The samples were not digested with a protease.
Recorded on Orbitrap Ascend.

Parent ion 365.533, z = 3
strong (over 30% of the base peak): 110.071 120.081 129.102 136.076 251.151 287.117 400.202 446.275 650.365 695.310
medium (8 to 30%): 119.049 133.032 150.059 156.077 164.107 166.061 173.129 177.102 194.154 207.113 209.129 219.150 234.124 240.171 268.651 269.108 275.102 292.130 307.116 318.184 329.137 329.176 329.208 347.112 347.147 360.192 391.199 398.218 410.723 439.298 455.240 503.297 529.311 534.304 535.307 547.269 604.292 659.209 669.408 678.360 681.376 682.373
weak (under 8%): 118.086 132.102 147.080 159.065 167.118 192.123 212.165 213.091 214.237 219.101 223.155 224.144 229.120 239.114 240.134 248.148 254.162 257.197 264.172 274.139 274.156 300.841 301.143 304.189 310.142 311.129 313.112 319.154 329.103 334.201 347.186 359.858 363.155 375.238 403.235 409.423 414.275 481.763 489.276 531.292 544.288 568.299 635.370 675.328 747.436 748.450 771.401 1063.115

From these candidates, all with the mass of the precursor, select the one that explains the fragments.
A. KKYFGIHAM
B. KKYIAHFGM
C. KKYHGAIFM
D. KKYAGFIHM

KKYAGFIHM, choice D. Per candidate, the matched b and y ions number 4 for A, 4 for B, 4 for C and 9 for D.

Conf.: 99%
Peak assignments: imm(H) 110.071, imm(F) 120.081, b2²⁺ 129.102, imm(Y) 136.076, y1 150.059, b2-NH3 240.171, b2 257.197, y2-H2O 269.108, y4²⁺ 274.139, y2 287.117, internal YAG 292.130, parent-NH3³⁺ 359.858, internal FIH 398.218, y3 400.202, b3-NH3 403.235, internal GFIH 455.240, b5-NH3 531.292, y4 547.269, y5 604.292, y6 675.328, b6-NH3 678.360